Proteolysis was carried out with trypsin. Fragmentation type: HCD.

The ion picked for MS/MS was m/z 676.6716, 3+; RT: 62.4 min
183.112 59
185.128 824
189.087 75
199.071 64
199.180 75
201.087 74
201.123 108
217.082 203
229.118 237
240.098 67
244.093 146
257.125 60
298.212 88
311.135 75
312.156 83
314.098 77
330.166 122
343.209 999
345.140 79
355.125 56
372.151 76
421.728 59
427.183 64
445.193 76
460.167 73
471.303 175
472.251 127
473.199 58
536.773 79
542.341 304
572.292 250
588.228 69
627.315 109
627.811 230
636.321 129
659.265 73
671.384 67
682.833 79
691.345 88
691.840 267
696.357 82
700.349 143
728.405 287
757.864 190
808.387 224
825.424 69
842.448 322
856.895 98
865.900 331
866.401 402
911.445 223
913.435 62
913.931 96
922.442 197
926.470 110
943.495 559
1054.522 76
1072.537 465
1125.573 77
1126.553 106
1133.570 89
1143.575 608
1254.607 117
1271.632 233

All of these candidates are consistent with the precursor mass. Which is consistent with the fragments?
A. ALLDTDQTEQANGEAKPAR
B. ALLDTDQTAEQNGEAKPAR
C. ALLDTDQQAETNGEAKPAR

C

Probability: 0.99
Peaks accounted for:
  185.128 b(2)
  189.087 int. DT-CO
  199.071 int. DT-H2O
  201.087 int. AE
  201.123 int. LD-CO
  217.082 int. DT
  229.118 int. LD
  244.093 int. DQ
  257.125 int. QQ
  298.212 b(3)
  312.156 int. LDT-H2O
  330.166 int. LDT
  343.209 y(3)
  345.140 int. TDQ
  372.151 int. DQQ
  421.728 y(8)^2
  445.193 int. LDTD
  460.167 int. DTDQ
  471.303 y(4)
  472.251 y(9)^2
  473.199 int. TDQQ
  536.773 y(10)^2
  542.341 y(5)
  572.292 y(11)^2
  627.315 y(12)-H2O^2
  627.811 y(12)-NH3^2
  636.321 y(12)^2
  671.384 y(6)
  691.345 y(13)-H2O^2
  691.840 y(13)-NH3^2
  700.349 y(13)^2
  728.405 y(7)
  757.864 y(14)^2
  808.387 y(15)^2
  825.424 y(8)-NH3
  842.448 y(8)
  856.895 y(16)-H2O^2
  865.900 y(16)^2
  866.401 y(16)^2 iso1
  913.435 y(17)-H2O^2
  913.931 y(17)-NH3^2
  922.442 y(17)^2
  926.470 y(9)-NH3
  943.495 y(9)
  1054.522 y(10)-H2O
  1072.537 y(10)
  1125.573 y(11)-H2O
  1126.553 y(11)-NH3
  1143.575 y(11)
  1254.607 y(12)-NH3
  1271.632 y(12)